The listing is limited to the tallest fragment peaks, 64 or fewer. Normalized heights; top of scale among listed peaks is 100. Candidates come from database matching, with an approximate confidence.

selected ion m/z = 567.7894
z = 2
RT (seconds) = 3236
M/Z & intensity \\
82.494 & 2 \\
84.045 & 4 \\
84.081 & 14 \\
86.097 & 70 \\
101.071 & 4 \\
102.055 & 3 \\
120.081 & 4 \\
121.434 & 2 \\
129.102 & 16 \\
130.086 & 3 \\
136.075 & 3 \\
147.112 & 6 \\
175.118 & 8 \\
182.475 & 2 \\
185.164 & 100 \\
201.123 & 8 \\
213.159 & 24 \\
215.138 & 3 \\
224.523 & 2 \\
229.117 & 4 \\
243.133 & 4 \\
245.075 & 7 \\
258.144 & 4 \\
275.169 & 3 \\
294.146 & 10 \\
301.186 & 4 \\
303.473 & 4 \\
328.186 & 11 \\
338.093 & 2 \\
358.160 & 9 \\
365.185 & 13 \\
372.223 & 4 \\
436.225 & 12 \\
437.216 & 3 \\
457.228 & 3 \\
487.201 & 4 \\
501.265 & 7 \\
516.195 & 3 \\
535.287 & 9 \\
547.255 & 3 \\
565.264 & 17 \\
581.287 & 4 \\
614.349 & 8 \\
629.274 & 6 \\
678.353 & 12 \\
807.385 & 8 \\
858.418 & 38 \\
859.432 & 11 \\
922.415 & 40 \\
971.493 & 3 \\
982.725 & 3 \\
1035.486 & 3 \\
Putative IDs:
1. VIDEIEAAM[Oxidation]K, secure
PTMs: oxidation on M9 | Molecular formula: C48H83N11O18S | Theoretical neutral mass: 1133.5638 Da | Mass error: +0.4 ppm | Explained intensity: 85% | Backbone bonds with an ion: 8 of 9 | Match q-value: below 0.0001 | From protein: Translation initiation factor IF-2 (infB, A0ABM5LWF1) | Protein's organism: Bacillus atrophaeus | Neutral mass: 1133.564 Da | Order not shown by the fragments: V1-I2
Annotation: 84.045 E-18 immonium, 84.081 K-17 immonium, 86.097 L/I immonium, 102.055 E immonium, 129.102 y1-18, 130.086 y1-17, 147.112 y1, 185.164 a2, 201.123 ID-28 internal, 213.159 b2, 215.138 EI-28 internal, 229.117 ID internal, 243.133 EI internal, 245.075 DE internal, 294.146 y2, 301.186 y3-64, 328.186 b3, 358.160 IDE internal, 365.185 y3, 372.223 y4-64, 436.225 y4, 457.228 b4, 487.201 DEIE internal, 501.265 y5-64, 547.255 y5-18, 565.264 y5, 614.349 y6-64, 678.353 y6, 807.385 y7, 858.418 y8-64, 922.415 y8

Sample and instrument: organism=Bacillus atrophaeus ATCC 9372. Conditions of this sample: strain: ATCC 9372; material: spores; extract: SDS-PAGE single band, trypsin digest. Proteolysis was carried out with trypsin. Note that the instrument was Q Exactive HF.